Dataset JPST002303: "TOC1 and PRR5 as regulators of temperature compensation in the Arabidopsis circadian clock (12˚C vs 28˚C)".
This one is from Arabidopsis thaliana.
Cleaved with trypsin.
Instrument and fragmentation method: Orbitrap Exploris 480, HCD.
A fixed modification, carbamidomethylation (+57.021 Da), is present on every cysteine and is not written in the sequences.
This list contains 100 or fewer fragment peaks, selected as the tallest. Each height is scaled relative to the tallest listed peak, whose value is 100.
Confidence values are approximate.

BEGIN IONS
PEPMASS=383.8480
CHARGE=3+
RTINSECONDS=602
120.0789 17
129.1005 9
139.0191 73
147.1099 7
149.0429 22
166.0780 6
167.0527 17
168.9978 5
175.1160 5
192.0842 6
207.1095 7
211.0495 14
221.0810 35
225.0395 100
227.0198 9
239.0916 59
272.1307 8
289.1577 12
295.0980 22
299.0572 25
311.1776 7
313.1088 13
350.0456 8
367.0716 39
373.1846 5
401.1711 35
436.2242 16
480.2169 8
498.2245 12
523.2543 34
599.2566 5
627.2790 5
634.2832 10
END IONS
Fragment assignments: y1 175.12 | y2 289.16 | y3 436.22 | y4 523.25 | b3 401.17 | b4 498.22 | y2-NH3 272.13 | y5-H2O 634.28 | b3-H2O^2+ 192.08 | b4-H2O 480.22 | immonium F 120.08
Match: ERDPESFNR
Match probability: 0.99
Mods: none; Formula: C47H72N16O18; Cleavages seen: 6 of 8; Precursor neutral mass: 1148.522 Da; Order taken from the database: E1-D3